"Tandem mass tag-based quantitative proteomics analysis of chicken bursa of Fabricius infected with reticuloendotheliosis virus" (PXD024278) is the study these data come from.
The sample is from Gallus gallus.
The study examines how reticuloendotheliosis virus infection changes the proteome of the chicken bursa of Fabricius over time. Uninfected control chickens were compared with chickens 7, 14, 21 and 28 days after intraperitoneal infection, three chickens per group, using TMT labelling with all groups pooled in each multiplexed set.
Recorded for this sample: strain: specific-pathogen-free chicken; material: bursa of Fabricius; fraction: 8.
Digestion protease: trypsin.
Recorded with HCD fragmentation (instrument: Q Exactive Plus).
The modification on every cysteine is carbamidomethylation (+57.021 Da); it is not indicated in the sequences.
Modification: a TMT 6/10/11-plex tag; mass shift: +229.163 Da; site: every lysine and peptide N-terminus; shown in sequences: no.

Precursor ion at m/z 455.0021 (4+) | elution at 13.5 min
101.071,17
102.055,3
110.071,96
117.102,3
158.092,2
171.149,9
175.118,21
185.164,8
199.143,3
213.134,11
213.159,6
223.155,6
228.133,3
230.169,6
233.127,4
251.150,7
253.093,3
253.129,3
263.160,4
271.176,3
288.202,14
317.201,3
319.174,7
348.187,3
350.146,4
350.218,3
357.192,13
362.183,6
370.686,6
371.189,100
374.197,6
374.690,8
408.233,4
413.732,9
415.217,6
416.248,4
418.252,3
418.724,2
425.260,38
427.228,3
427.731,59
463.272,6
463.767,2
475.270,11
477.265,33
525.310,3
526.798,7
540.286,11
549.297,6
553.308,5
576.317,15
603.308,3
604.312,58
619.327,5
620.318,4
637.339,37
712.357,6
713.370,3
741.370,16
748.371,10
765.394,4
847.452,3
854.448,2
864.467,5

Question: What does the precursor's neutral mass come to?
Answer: 1815.979 Da, calculated as (m/z − 1.00728) × 4.

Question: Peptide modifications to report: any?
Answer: No, none.

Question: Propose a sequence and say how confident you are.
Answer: STGEHLVVQPDHIR (high)

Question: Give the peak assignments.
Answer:
y1 +R: 175.118
y2 +I: 288.202
y3 +H: 425.260
y3++: 213.134
y4 +D: 540.286
y5 +P: 637.339
y5++: 319.174
y6 +Q: 765.394
y7 +V: 864.467
b1 +S: 317.201
b2 +T: 418.252
b3 +G: 475.270
b4 +E: 604.312
b5 +H: 741.370
b5++: 371.189
b6 +L: 854.448
b6++: 427.731
b7++ +V: 477.265
b8++ +V: 526.798
y1-NH3: 158.092
y2-NH3: 271.176
y3-NH3: 408.233
y5-H2O: 619.327
y5-NH3: 620.318
y6-NH3: 748.371
y6-H2O++: 374.197
y6-NH3++: 374.690
b5-H2O++: 362.183
b6-H2O++: 418.724
a4: 576.317
a5: 713.370
internal VV-CO: 171.149
internal LV-CO: 185.164
internal VV: 199.143
internal LV: 213.159
internal HL-CO: 223.155
internal VQ: 228.133
internal HL: 251.150
internal DH: 253.093
internal PDH: 350.146
internal HLV: 350.218
Q immonium: 101.071
E immonium: 102.055
H immonium: 110.071
intact tag: 230.169

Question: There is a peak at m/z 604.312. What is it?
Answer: m/z 604.312 is due to b4, that is, the first 4 residues (STGE), charge 1+.

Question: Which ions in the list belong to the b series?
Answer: b1, b2, b3, b4, b5, b6, b7 and b8.

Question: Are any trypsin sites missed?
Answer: None.